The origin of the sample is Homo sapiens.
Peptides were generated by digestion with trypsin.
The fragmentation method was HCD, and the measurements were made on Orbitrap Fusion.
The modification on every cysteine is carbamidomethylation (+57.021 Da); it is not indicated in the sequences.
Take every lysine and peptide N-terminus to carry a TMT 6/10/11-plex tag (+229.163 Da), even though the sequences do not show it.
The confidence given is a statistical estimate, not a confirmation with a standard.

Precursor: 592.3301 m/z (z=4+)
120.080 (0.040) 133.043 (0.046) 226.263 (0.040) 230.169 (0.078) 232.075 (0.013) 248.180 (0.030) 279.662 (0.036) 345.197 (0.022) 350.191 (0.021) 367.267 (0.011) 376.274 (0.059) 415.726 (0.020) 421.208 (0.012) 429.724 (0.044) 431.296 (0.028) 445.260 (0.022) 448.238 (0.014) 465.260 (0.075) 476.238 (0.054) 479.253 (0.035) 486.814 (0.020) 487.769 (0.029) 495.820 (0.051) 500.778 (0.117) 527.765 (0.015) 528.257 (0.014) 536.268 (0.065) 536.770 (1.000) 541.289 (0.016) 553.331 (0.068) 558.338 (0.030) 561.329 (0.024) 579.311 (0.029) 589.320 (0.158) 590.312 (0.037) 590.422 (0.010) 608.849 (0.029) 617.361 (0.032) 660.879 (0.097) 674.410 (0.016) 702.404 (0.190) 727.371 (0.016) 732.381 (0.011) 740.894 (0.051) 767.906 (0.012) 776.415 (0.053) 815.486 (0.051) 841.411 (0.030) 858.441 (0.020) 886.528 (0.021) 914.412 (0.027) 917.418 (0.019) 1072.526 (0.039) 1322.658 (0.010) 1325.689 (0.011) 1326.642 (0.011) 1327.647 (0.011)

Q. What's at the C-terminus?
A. K = lysine.

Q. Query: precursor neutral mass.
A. (m/z − 1.00728) × 4 = 2365.291 Da.

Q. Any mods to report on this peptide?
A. No, none to report.

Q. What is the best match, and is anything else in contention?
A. DMLLLACSQDEQKK
Match confidence: 99%

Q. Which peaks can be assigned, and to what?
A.
  133.043 Imm-C(cam)
  230.169 whole tag
  345.197 b1
  367.267 y2++
  376.274 y1
  431.296 y3++
  448.238 a2
  476.238 b2
  486.814 y4-H2O++
  495.820 y4++
  553.331 y5++
  561.329 a3
  589.320 b3
  608.849 y6-NH3++
  617.361 y6++
  660.879 y7++
  674.410 a4
  702.404 b4
  732.381 y8-NH3++
  740.894 y8++
  767.906 y9-NH3++
  776.415 y9++
  815.486 b5
  886.528 b6

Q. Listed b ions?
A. b1, b2, b3, b4, b5 and b6.

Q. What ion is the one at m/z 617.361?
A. That's y6++ at m/z 617.361, in other words the last 6 residues (QDEQKK), charge 2+.

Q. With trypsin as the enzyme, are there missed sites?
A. Missed sites: 1, after K13.